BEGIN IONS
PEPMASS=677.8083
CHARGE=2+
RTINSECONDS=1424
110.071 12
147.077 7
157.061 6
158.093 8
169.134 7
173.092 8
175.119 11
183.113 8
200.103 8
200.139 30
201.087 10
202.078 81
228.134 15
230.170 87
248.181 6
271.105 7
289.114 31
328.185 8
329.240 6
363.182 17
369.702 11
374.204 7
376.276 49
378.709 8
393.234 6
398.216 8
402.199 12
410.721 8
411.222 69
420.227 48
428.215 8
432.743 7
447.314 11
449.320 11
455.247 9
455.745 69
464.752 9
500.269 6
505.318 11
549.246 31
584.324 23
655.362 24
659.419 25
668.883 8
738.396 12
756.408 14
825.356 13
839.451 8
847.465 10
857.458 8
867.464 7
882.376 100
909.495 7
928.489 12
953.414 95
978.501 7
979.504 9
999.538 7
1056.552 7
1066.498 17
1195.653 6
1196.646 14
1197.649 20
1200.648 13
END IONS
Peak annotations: a2 (147.08) | b2-18 (157.06) | y1-17 (158.09) | y1 (175.12) | b3-18 (271.11) | b3 (289.11) | y3 (363.18) | a4 (374.20) | b4 (402.20) | y5 (549.25) | y7 (825.36) | y8 (882.38) | y9 (953.41) | y10 (1066.50)
First choice: SSNLAGFEGEMGR
Reliability: firm
Modifications: none
Formula: C55H87N17O21S
Calculated mass: 1353.5983 Da
Mass error: +2.8 ppm
Share of listed intensity explained: 29%
Bonds covered: 7 of 12
Protein match: chorismate mutase (EU348_21155, A0A411DT62)
Order not shown by the fragments: S1-N3, F7-E8, G9-E10, M11-G12

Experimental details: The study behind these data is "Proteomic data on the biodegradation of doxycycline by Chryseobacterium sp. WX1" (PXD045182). The biological source of the sample is Chryseobacterium sp. P567. Sample conditions: strain: WX1; material: cells; time: 24 h; medium: doxycycline degradation medium. The enzyme used for digestion was trypsin. The peptide ions were fragmented by HCD; the mass spectrometer was Orbitrap Exploris 480.